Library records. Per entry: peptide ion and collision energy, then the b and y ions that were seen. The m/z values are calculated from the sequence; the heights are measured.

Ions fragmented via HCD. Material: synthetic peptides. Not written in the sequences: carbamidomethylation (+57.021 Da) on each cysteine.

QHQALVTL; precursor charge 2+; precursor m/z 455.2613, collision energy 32
132.10 420 y1
233.15 999 y2
266.12 270 b2
289.66 30 b5^2
394.18 200 b3
465.22 320 b4
578.30 599 b5
677.37 350 b6
778.42 40 b7

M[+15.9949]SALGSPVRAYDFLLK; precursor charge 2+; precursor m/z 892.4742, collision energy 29
147.11 999 y1
235.07 400 b2
260.20 799 y2
306.11 400 b3
373.28 200 y3
520.35 799 y4
632.80 799 b12^2
706.34 400 b13^2
1264.60 799 b12
1365.75 400 y12
1411.67 400 b13
1524.75 599 b14
1637.84 400 b15

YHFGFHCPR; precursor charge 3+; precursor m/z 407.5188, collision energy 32
175.12 400 y1
216.60 30 y3^2
272.17 669 y2
285.13 979 y4^2
301.13 559 b2
358.67 150 y5^2
387.18 370 y6^2
432.20 999 y3
448.20 80 b3
460.71 400 y7^2
505.22 60 b4
529.24 110 y8^2
569.26 470 y4
652.29 70 b5
716.33 90 y5
773.35 460 y6
920.42 170 y7

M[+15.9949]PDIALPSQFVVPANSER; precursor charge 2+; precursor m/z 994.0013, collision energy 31
175.12 70 y1
245.10 150 b2
360.12 100 b3
391.19 30 y3
473.21 280 b4
505.24 20 y4
544.24 490 b5
576.27 20 y5
657.33 290 b6
665.84 20 y12^2
673.33 609 y6
722.38 20 y13^2
772.39 150 y7
871.46 90 y8
1018.53 100 y9
1146.59 30 y10
1233.62 40 y11
1314.68 40 b12
1330.68 999 y12
1443.76 120 y13
1514.80 100 y14

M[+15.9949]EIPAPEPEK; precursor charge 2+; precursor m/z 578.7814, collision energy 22
277.09 240 b2
373.21 50 y3
384.20 30 y7^2
390.17 689 b3
440.74 10 y8^2
558.26 20 b5
599.30 50 y5
670.34 20 y6
767.39 999 y7
784.35 20 b7
880.48 90 y8

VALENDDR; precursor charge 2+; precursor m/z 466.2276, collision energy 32
171.11 500 b2
175.12 220 y1
284.20 50 b3
290.15 400 y2
381.17 80 y6^2
405.17 50 y3
519.22 490 y4
648.26 759 y5
761.34 999 y6
832.38 589 y7

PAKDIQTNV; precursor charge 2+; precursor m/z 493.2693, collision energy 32
118.09 589 y1
169.10 440 b2
232.13 789 y2
297.19 380 b3
327.18 210 b6^2
333.18 210 y3
377.71 290 b7^2
412.22 999 b4
434.73 240 b8^2
461.24 310 y4
525.30 679 b5
653.36 989 b6
754.41 679 b7
817.44 210 y7
868.45 280 b8
888.48 330 y8

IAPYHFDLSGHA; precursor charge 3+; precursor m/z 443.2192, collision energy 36
185.13 529 b2
227.11 999 y2
284.14 360 y3
371.17 460 y4
442.21 659 y8^2
484.25 360 y5
523.74 110 y9^2
572.26 60 y10^2
599.28 569 y6
746.35 799 y7
883.41 330 y8
1046.47 130 y9

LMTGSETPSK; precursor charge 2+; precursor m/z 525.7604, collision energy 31
147.11 30 y1
234.14 30 y2
245.13 220 b2
331.20 410 y3
346.18 40 b3
403.70 30 y8^2
432.25 130 y4
469.22 10 y9^2
561.29 30 y5
648.32 90 y6
705.34 270 y7
806.39 999 y8
817.38 20 b8
937.43 130 y9

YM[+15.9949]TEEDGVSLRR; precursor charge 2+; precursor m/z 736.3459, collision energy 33
175.12 500 y1
311.11 166 b2
344.22 999 y6^2
401.73 166 y7^2
466.25 250 y8^2
531.34 83 y4
581.30 166 y10^2
687.43 833 y6
785.27 83 b6
802.45 83 y7

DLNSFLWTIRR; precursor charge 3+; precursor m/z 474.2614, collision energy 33
175.12 130 y1
229.12 80 b2
273.18 10 y4^2
366.22 60 y5^2
422.76 100 y6^2
496.30 110 y7^2
539.81 320 y8^2
545.35 30 y4
596.83 999 y9^2
653.37 10 y10^2
731.43 30 y5
844.52 10 y6

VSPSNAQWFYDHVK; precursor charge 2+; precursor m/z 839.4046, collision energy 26
147.11 30 y1
187.11 20 b2
246.18 10 y2
383.24 60 y3
556.27 30 b6
654.31 30 y10^2
661.33 50 y5
684.33 30 b7
697.83 30 y11^2
746.35 999 y12^2
789.87 170 y13^2
808.40 70 y6
994.48 70 y7
1122.54 70 y8
1193.57 60 y9
1307.62 30 y10
1394.65 30 y11
1491.70 20 y12

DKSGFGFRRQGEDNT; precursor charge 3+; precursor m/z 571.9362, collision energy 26
244.13 118 b2
692.32 206 y12^2
735.84 999 y13^2
740.85 88 b13^2
797.87 59 b14^2

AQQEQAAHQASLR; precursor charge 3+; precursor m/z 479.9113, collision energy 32
175.12 288 y1
200.10 960 b2
288.20 58 y2
328.16 58 b3
356.20 672 y6^2
375.24 269 y3
391.72 307 y7^2
427.24 480 y8^2
446.27 672 y4
457.20 77 b4
491.26 230 y9^2
555.79 519 y10^2
574.33 999 y5
619.82 442 y11^2
711.39 960 y6
782.43 634 y7
853.46 538 y8
981.52 307 y9
1110.57 58 y10